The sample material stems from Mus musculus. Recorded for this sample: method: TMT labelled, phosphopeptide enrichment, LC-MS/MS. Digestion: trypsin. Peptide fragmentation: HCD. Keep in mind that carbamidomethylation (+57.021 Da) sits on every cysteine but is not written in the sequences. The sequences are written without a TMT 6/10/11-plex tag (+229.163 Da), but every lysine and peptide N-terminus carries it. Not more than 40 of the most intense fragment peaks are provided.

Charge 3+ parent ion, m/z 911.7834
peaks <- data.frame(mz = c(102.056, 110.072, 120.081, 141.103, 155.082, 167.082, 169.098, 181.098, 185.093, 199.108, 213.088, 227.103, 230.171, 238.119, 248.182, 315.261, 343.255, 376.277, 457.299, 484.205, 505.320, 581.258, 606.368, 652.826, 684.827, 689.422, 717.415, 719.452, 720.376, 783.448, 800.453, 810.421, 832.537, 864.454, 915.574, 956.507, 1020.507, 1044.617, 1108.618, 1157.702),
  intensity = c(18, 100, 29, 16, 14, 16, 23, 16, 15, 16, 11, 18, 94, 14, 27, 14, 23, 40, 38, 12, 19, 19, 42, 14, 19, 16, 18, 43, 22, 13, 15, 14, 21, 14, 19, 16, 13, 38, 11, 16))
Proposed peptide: INPYM(ox)SS(ph)PCHIEM(ox)ILTEK
Confidence: 70%
Other contenders: INPYM(ox)S(ph)SPCHIEM(ox)ILTEK (25%)
Too few site-determining ions to place the modification firmly.
Neutral mass: 2732.328 Da
Peak assignments (first sequence):
* 102.06 = imm(E)
* 110.07 = imm(H)
* 230.17 = cleaved tag
* 315.26 = a1
* 343.26 = b1
* 376.28 = y1
* 457.30 = b2
* 505.32 = y2
* 606.37 = y3
* 689.42 = a4
* 717.42 = b4
* 719.45 = y4
* 800.45 = b5-CH4SO
* 832.54 = y5
* 864.45 = b5
* 915.57 = y6-CH4SO
* 1020.51 = b7-H3PO4
* 1044.62 = y7-CH4SO
* 1108.62 = y7
* 1157.70 = y8-CH4SO